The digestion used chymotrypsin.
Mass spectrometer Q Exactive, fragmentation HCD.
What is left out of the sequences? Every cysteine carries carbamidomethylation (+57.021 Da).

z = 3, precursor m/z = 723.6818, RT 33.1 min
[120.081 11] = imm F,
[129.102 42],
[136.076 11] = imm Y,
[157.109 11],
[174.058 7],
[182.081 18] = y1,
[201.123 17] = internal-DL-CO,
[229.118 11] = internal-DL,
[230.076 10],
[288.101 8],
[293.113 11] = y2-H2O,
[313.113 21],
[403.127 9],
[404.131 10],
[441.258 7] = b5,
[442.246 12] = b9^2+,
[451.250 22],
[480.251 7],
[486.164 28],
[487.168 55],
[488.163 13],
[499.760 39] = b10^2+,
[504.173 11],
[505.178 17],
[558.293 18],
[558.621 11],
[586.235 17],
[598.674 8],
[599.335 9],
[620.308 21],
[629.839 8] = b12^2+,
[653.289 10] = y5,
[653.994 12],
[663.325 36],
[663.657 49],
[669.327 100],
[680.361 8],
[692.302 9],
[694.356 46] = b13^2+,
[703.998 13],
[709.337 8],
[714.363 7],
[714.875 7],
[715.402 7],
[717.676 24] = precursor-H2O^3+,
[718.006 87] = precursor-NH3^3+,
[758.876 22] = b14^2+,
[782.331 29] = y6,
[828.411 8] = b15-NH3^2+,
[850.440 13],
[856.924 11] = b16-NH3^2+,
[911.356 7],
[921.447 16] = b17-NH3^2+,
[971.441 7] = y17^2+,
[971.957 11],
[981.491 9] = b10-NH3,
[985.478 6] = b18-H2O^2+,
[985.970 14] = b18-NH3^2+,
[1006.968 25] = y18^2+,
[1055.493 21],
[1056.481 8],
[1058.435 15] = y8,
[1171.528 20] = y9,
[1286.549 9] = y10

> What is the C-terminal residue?
It is tyrosine (Y).

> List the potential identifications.
RAGGVSAQRDLFEERGEEY
Match probability: 99%

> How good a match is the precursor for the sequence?
The calculated value is m/z 723.6822, and the resulting error is -0.5 ppm.